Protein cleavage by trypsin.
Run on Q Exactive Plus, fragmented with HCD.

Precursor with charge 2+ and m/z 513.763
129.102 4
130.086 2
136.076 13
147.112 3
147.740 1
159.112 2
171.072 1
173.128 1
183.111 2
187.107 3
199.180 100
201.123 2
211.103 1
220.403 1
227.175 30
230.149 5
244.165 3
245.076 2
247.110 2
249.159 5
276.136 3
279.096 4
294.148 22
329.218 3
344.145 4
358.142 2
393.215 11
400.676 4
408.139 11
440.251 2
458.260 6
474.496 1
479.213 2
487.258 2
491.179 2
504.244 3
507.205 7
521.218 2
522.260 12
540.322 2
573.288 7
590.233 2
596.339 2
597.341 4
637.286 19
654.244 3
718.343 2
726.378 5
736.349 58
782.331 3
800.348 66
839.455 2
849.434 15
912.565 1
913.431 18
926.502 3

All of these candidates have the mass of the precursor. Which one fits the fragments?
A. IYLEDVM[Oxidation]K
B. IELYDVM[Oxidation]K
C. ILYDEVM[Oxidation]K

The answer is ILYDEVM[Oxidation]K, option C.

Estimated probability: 99%
Peak labels: 147.11 y1; 294.15 y2; 393.22 y3; 522.26 y4; 637.29 y5; 800.35 y6; 400.68 y6^2; 913.43 y7; 227.18 b2; 129.10 y1-H2O; 130.09 y1-NH3; 230.15 y2-CH4SO; 276.14 y2-H2O; 329.22 y3-CH4SO; 458.26 y4-CH4SO; 504.24 y4-H2O; 573.29 y5-CH4SO; 736.35 y6-CH4SO; 782.33 y6-H2O; 849.43 y7-CH4SO; 487.26 b4-H2O; 199.18 a2; 245.08 DE internal; 247.11 VM[Oxidation] internal; 279.10 YD internal; 344.15 DEV internal; 408.14 YDE internal; 491.18 DEVM[Oxidation] internal; 507.21 YDEV internal; 136.08 immonium Y